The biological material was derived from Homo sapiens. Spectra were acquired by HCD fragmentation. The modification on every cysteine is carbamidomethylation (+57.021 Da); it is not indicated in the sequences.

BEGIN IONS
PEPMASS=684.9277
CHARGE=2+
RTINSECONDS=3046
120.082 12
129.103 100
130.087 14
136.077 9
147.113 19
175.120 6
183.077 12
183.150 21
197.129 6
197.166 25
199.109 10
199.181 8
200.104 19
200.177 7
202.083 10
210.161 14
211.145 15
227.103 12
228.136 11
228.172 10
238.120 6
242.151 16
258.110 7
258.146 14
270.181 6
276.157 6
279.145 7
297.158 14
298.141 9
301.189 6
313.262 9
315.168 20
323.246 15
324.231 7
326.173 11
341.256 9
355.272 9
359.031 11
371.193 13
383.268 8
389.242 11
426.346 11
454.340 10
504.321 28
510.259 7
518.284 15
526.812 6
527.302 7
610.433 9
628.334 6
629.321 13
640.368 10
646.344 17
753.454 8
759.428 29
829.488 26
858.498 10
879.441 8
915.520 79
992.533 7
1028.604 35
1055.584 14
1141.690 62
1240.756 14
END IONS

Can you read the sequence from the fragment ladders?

Since the precursor at m/z 684.9277 has charge 2+, its neutral mass is 1367.841 Da.

y series read C-terminus first; origin at water plus a proton (19.018):
y1 147.113: +128.095 = K
y2 276.157: +129.044 = E
y3 389.242: +113.085 = L/I
y4 518.284: +129.042 = E
y5 646.344: +128.060 = Q
y6 759.428: +113.084 = L/I
y7 858.498: +99.070 = V
y8 915.520: +57.022 = G
y9 1028.604: +113.084 = L/I
y10 1141.690: +113.086 = L/I
y11 1240.756: +99.066 = V
What is left from the last y ion to MH+: 128.09 = K

Stepping through the b ions from the N-terminus, beginning from a proton (1.007):
b2 228.172: +227.165 = possibly K + V
b3 341.256: +113.084 = L/I
b4 454.340: +113.084 = L/I
b? 610.433: +156.093 = possibly R, or G + V

Match = KVLLGVIQELEK, mass (calc.) = 1367.839 Da. Caveat: nothing in these steps tells L from I.

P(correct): 0.99
Fragment assignments: 147.113: y1, 276.157: y2, 389.242: y3, 518.284: y4, 646.344: y5, 759.428: y6, 858.498: y7, 915.520: y8, 1028.604: y9, 1141.690: y10, 1240.756: y11, 228.172: b2, 341.256: b3, 454.340: b4, 610.433: b6, 129.103: y1-H2O, 130.087: y1-NH3, 258.146: y2-H2O, 628.334: y5-H2O, 629.321: y5-NH3, 210.161: b2-H2O, 211.145: b2-NH3, 323.246: b3-H2O, 324.231: b3-NH3, 200.177: a2, 313.262: a3, 426.346: a4, 242.151: int(IQ), 258.110: int(QE), 270.181: int(LGV), 371.193: int(IQE), 383.268: int(VLLG)